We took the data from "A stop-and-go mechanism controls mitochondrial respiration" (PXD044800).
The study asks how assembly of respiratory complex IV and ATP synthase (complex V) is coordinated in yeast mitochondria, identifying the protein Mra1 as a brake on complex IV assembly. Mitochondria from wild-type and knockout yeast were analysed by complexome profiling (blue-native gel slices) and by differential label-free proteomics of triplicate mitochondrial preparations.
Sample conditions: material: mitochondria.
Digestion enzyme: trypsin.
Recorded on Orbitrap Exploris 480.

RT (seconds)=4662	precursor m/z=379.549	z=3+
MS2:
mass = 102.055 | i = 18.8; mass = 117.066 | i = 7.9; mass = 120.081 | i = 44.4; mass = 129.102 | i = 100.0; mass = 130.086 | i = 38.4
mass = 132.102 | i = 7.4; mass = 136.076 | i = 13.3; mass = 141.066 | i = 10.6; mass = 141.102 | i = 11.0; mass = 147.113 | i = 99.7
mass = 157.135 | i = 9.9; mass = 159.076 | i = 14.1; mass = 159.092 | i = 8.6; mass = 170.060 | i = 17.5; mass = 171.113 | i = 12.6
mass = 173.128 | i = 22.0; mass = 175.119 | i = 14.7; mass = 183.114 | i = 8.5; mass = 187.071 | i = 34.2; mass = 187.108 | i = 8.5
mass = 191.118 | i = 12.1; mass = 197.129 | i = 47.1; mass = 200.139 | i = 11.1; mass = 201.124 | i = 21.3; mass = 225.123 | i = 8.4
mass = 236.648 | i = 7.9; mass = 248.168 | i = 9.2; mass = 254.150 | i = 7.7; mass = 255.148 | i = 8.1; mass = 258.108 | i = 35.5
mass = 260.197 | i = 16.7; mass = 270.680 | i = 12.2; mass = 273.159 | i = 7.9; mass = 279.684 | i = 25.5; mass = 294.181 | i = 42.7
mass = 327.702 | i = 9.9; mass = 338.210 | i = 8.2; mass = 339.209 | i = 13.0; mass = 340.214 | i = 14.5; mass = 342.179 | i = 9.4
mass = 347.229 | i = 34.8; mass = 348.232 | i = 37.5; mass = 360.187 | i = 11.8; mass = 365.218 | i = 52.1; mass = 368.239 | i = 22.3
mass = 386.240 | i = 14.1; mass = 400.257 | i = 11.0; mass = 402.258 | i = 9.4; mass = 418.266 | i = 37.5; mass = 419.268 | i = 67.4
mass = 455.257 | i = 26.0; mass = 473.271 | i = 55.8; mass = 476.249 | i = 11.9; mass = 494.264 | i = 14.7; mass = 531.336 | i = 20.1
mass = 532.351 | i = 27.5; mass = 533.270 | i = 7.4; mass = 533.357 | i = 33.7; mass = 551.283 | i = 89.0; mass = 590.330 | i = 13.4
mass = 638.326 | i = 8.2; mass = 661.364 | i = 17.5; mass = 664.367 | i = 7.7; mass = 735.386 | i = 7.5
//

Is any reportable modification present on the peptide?
No modifications to list.

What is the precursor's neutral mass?
The neutral mass is 1135.625 Da, from (m/z − 1.00728) × 3.

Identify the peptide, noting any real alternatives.
1) GSKLSLGEAFK: 0.99

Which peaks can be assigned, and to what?
129.102 = y1-18 | 147.113 = y1 | 551.283 = y5 | 473.271 = b5 | 365.218 = y3 | 120.081 = imm. F | 294.181 = y2 | 130.086 = y1-17 | 258.108 = int. GEA | 455.257 = b5-18 | 102.055 = imm. E | 494.264 = y4 | 386.240 = b4 | 476.249 = y4-18 | 183.114 = y3^2+ | 255.148 = b3-18 | 273.159 = b3 | 117.066 = a2 | 664.367 = y6 | 533.270 = y5-18

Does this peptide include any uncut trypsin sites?
Cleavage did not occur after K3; the total is 1.

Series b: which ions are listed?
b3, b4 and b5.

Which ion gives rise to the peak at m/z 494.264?
That peak, m/z 494.264, is y4: the last 4 residues (EAFK), charge 1+.

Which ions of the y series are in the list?
y1, y2, y3, y4, y5 and y6.